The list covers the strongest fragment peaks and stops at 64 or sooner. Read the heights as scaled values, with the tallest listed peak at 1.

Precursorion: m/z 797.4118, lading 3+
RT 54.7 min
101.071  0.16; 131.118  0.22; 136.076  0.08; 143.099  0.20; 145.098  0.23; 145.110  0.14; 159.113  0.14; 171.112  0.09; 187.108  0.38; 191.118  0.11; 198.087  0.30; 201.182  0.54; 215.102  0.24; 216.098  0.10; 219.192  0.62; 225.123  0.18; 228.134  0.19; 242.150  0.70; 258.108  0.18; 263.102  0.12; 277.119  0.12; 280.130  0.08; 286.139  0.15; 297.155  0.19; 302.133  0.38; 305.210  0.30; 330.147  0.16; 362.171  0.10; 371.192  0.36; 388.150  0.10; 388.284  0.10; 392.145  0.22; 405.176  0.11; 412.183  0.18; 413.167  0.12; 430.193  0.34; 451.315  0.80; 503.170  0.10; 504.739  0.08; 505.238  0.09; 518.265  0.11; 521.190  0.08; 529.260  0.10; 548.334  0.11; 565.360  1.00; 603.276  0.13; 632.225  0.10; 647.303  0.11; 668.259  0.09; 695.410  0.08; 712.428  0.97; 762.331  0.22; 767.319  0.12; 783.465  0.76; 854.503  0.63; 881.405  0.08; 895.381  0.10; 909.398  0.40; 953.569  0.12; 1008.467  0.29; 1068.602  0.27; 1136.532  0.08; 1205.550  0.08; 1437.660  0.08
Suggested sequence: IQEFEDFVQSVDVAAFNK(itraq8) - 99%
PTMs: an iTRAQ 8-plex tag on K18; Monoisotopic mass: 2389.2108 Da; Precursor mass error: +1.1 ppm; Intensity explained: 72%; From protein: Elongation factor 1-beta (C7M84_016369, A0A3R7Q0U5); Location: 201-218; Observed mass: 2389.214 Da
Labelled peaks: y2 = 565.36; y3 = 712.43; y1 = 451.32; y4 = 783.47; b2 = 242.15; y5 = 854.50; b7 = 909.40; internal SV = 187.11; internal SVD = 302.13; b3 = 371.19; internal QSVD = 430.19; internal QS-H2O = 198.09; b8 = 1008.47; y7 = 1068.60; internal VD = 215.10; internal FED = 392.15; b6 = 762.33; internal VQ = 228.13; b2-NH3 = 225.12; internal QE = 258.11; Imm-Q = 101.07; internal DVA = 286.14; internal SV-CO = 159.11; y6 = 953.57; internal DF = 263.10; internal EF = 277.12; y2-NH3 = 548.33; b5 = 647.30; internal QEF = 405.18; b4 = 518.27; internal DFV = 362.17; internal QS = 216.10; internal VA = 171.11; b9 = 1136.53; internal EFED = 521.19; y3-NH3 = 695.41; a7 = 881.41; b12 = 1437.66; b10-H2O = 1205.55

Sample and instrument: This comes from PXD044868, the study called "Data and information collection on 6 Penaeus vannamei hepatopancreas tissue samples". Organism: Penaeus vannamei. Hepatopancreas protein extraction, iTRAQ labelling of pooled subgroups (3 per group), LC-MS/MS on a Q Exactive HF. Recorded for this sample: material: hepatopancreas; treatment: white spot syndrome virus infection; time: 12 h post infection. The proteins were cleaved with trypsin. Recorded on Q Exactive HF.